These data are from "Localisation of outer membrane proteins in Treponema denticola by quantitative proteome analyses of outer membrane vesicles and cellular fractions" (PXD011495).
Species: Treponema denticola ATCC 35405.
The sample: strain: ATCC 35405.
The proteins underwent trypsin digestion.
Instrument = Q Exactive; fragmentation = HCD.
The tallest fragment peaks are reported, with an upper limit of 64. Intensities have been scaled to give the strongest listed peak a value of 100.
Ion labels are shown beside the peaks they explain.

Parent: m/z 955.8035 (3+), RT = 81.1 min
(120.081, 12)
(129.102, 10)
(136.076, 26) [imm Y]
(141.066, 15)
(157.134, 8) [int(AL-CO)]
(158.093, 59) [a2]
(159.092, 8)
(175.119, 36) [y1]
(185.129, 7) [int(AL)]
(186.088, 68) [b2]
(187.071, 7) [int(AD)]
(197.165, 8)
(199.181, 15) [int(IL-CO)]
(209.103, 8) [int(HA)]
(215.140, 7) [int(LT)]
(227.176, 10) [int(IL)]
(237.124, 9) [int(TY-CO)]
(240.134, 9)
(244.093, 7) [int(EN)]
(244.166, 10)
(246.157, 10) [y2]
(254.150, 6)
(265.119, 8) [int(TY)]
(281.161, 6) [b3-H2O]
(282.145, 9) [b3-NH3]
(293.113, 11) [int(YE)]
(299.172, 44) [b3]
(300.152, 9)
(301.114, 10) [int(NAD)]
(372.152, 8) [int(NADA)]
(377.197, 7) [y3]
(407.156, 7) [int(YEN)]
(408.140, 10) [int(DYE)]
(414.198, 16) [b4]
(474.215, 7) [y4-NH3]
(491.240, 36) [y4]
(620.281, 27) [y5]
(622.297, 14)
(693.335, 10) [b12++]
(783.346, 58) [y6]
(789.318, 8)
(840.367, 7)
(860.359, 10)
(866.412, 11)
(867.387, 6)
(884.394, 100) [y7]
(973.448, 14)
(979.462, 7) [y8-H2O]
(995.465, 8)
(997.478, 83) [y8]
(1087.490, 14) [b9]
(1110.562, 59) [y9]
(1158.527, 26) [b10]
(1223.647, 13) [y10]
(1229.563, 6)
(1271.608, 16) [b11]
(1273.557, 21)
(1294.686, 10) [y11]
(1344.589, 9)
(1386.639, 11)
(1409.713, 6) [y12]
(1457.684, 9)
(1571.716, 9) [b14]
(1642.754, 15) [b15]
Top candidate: NALDYEMLHALNADAILLTYENMAR [0.99]
Calculated mass: 2864.3837 Da
Mass error: +1.7 ppm
Share of listed intensity explained: 80%
Cleavages seen: 19 of 24
From protein: Iron compound ABC transporter, periplasmic iron compound-binding protein, putative (TDE_0748, Q73PP9)
Position in protein: 144-168
Organism: Treponema denticola
Neutral mass: 2864.389 Da